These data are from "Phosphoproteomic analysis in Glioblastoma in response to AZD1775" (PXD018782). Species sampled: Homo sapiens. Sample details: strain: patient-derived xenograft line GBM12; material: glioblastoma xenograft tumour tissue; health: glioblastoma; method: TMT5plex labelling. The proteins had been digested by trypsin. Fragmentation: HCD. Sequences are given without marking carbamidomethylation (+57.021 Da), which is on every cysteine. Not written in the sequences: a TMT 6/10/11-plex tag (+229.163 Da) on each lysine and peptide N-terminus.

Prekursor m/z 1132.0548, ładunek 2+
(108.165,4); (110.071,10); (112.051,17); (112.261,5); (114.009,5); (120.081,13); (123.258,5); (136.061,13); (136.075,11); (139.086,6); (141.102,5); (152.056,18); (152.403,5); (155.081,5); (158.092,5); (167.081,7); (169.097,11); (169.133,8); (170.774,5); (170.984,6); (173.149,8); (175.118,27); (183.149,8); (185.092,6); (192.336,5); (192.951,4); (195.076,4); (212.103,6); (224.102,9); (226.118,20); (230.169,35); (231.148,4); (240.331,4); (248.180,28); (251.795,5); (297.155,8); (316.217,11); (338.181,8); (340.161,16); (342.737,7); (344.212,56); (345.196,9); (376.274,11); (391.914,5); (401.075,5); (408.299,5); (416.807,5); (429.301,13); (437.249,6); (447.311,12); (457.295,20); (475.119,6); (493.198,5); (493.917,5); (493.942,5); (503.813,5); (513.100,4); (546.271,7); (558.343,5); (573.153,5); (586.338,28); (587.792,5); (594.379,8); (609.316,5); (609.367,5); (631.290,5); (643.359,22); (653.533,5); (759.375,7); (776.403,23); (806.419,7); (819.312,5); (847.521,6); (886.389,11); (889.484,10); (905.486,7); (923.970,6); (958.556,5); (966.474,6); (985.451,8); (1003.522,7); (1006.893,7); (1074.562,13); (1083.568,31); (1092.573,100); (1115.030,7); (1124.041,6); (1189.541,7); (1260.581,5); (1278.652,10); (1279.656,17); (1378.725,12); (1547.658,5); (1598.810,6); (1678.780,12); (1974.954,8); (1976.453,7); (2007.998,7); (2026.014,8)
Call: NLEGY[Phospho]VGFANLPNQVYR (prob. 99%)
PTMs: phosphorylation on Y5; Theoretical neutral mass: 2262.1037 Da; Precursor error: -3.8 ppm; Intensity explained: 36%; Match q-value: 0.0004; From protein: Septin-7 (SEPTIN7, Q16181); Neutral mass: 2262.095 Da; Order not fixed by the main ion series: G7-F8, P12-Q14
Explained peaks: 175.118 is y1, 338.181 is y2, 437.249 is y3, 776.403 is y6, 889.484 is y7, 1003.522 is y8, 1074.562 is y9, 1278.652 is y11, 344.212 is b1, 457.295 is b2, 586.338 is b3, 643.359 is b4, 886.389 is b5, 985.451 is b6, 1189.541 is b8, 1260.581 is b9, 158.092 is y1-NH3, 759.375 is y6-NH3, 316.217 is a1, 429.301 is a2, 558.343 is a3, 340.161 is int(PNQ), 120.081 is immonium F, 136.075 is immonium Y, 230.169 is whole tag